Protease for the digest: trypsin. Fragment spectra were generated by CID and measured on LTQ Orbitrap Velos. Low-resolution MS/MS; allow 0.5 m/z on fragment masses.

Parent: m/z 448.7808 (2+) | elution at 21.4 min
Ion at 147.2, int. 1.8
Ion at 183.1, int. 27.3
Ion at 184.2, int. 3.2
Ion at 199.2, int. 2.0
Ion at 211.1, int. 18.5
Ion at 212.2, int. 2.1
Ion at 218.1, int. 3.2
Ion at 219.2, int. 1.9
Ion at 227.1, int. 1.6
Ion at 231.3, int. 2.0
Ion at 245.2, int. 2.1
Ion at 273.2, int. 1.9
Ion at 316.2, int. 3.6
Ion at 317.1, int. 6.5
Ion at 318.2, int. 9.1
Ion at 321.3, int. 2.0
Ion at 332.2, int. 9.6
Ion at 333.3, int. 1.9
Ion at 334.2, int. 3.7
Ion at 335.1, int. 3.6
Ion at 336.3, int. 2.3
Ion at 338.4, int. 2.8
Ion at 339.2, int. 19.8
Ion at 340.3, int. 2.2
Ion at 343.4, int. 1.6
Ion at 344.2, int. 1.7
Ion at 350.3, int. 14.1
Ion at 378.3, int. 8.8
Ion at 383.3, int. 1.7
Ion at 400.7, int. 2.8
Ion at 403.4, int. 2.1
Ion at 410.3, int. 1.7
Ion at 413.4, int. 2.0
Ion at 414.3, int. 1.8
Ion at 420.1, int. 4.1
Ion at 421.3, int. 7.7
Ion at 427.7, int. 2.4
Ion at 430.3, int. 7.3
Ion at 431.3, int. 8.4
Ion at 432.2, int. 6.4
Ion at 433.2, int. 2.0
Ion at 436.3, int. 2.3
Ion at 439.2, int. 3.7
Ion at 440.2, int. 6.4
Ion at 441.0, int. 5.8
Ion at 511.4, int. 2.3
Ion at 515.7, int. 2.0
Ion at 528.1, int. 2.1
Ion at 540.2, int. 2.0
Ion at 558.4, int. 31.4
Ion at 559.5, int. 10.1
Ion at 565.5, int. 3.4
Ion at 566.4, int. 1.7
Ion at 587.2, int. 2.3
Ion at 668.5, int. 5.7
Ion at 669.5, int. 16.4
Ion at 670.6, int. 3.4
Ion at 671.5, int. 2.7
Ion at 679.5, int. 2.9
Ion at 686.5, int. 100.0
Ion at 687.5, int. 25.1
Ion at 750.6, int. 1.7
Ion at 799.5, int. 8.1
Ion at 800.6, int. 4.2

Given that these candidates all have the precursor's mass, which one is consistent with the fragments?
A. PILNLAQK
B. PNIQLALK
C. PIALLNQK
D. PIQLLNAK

It's D: PIQLLNAK.

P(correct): 99%
Peak annotations: {"a2": 183.1, "b2": 211.1, "y2": 218.1, "b3-H2O": 321.3, "y3": 332.2, "b3": 339.2, "y5": 558.4, "y5 M+1": 559.5, "b5": 565.5, "b5 M+1": 566.4, "y6-NH3": 669.5, "y6-NH3 M+1": 670.6, "b6": 679.5, "y6": 686.5, "y6 M+1": 687.5, "y7": 799.5, "y7 M+1": 800.6}